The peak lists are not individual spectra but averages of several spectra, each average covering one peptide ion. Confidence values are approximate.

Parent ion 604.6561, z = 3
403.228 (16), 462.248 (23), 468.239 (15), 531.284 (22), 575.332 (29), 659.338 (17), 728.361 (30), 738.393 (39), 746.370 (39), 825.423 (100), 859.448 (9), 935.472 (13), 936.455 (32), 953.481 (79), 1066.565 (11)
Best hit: FAALQQSIQSYLDSIK [firm]
Mods: none
Elemental formula: C82H130N20O26
Stretches of unproven order: F1-L4, D13-K16
Fragment matches:
| m/z | ion |
|---|---|
| 825.42 | y7 |
| 953.48 | y8 |
| 738.39 | y6 |
| 746.37 | b7 |
| 936.46 | y8-NH3 |
| 728.36 | b7-H2O |
| 575.33 | y5 |
| 462.25 | y4 |
| 531.28 | b5 |
| 659.34 | b6 |
| 403.23 | b4 |
| 468.24 | y8-H2O(2+) |
| 935.47 | y8-H2O |
| 1066.57 | y9 |
| 859.45 | b8 |

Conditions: The analysed material came from Zea mays. The experiment used CID for fragmentation.